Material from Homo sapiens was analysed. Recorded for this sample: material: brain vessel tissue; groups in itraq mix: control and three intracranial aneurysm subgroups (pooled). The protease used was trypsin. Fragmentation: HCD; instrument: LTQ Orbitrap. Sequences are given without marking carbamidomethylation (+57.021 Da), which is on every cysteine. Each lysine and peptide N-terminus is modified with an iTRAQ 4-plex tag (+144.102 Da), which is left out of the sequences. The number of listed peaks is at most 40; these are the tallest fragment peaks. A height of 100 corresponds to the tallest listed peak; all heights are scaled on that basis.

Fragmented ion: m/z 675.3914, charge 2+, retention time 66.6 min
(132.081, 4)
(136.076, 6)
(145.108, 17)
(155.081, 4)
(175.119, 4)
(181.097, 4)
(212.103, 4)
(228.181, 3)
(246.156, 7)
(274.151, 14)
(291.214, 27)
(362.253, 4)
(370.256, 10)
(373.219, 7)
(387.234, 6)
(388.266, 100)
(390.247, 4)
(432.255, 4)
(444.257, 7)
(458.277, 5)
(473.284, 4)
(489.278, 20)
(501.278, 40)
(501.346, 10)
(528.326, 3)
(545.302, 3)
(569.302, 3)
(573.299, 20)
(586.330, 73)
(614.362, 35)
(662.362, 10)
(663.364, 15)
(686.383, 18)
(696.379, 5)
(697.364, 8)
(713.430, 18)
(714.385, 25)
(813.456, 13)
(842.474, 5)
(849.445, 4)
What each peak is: y1 (291.214); y2 (388.266); y3 (501.346); b1 (274.151); b2 (387.234); b3 (444.257); b4 (573.299); b5 (686.383); b6 (849.445); y2-H2O (370.256); a1 (246.156); a4 (545.302); imm Y (136.076); cleaved tag (145.108)
Peptide candidates:
* EIGELYLPK (probable)
PTMs: only the fixed ones
Chemical formula: C58[13C]6H104N12[15N]2O17
Theoretical neutral mass: 1348.7846 Da
Precursor error: -12.1 ppm
Matched intensity: 43%
Cleavages seen: 8 of 8
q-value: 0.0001
Precursor neutral mass: 1348.768 Da
Residues whose order the peaks leave open: none